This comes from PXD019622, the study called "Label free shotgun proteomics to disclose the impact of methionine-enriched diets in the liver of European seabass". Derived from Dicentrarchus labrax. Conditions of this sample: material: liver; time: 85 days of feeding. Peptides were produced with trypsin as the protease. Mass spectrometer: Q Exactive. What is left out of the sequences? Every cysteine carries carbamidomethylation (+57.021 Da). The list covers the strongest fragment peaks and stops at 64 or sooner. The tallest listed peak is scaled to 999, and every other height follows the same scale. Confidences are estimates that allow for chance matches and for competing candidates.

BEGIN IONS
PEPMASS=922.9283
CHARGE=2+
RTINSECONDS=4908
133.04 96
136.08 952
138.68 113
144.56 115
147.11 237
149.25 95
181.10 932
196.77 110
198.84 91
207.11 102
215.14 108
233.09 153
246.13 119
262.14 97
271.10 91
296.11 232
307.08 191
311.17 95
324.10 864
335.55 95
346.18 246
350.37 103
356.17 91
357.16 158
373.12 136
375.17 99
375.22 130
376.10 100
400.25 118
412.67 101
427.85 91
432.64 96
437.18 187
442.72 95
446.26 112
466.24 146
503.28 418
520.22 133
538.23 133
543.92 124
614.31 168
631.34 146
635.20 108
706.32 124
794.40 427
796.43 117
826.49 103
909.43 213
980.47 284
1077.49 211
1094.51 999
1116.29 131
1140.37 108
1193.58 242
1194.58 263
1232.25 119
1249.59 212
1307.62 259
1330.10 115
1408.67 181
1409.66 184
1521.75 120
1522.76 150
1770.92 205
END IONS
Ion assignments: 133.04 = imm C(cam), 136.08 = imm Y, 147.11 = y1, 215.14 = int. LT, 262.14 = y2, 296.11 = a2, 324.10 = b2, 357.16 = int. CLT-H2O, 375.17 = int. CLT, 375.22 = y3, 437.18 = b3, 446.26 = y4, 503.28 = y5, 520.22 = b4-H2O, 538.23 = b4, 614.31 = y6-NH3, 631.34 = y6, 794.40 = y7, 909.43 = y8, 980.47 = y9, 1077.49 = y10-NH3, 1094.51 = y10, 1193.58 = y11, 1194.58 = y11 13C, 1307.62 = y12, 1408.67 = y13, 1409.66 = y13 13C, 1521.75 = y14, 1522.76 = y14 13C
Peptide matches:
1. YCLTNVNADYQGALDK, probability 99%
Mods: only the fixed ones
Formula: C79H121N21O28S
Calculated monoisotopic mass: 1843.8411 Da
Precursor mass error: +0.5 ppm
Share of listed intensity explained: 61%
Bonds covered: 14 of 15
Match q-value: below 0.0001